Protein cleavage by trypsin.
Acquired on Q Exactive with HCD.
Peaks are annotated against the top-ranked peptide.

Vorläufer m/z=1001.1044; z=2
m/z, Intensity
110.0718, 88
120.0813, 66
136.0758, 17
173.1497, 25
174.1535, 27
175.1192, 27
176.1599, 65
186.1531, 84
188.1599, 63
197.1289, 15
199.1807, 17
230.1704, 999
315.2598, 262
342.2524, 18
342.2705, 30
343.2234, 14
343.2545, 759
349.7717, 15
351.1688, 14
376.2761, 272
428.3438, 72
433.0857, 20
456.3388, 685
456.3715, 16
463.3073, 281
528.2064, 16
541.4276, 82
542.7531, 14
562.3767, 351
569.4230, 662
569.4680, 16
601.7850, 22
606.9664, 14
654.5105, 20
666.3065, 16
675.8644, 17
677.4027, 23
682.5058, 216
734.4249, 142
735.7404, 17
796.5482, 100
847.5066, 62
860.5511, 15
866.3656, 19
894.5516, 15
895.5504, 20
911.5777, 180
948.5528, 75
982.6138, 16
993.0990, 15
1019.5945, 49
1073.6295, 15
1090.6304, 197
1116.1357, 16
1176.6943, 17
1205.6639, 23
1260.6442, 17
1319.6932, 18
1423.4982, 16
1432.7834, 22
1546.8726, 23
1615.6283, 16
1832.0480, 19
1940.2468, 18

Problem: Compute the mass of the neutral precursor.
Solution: 2000.194 Da, i.e. (m/z − 1.00728) × 2.

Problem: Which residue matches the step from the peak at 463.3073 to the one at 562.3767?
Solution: The residue mass of valine (V) is 99.0684, which matches the gap of 99.0694.

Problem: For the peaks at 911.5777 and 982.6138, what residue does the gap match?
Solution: The two peaks differ by 71.0361; this matches alanine (A), residue mass 71.0371.

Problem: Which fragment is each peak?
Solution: tag ion 230.1704 | b1 343.2545 | b2 456.3388 | b3 569.4230 | y3 562.3767 | y2 463.3073 | y1 376.2761 | a1 315.2598 | b4 682.5058 | y9 1090.6304 | b6 911.5777 | y5 734.4249 | b5 796.5482 | a3 541.4276 | y7 948.5528 | a2 428.3438 | y6 847.5066 | y8 1019.5945 | y10 1205.6639 | y4 677.4027 | y12 1432.7834 | a4 654.5105 | y11 1319.6932 | b7 982.6138 | b6-NH3 894.5516

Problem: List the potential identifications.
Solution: [TMT6plex]-LLLINN[Deamidated]AATLGDVSK[TMT6plex] 99%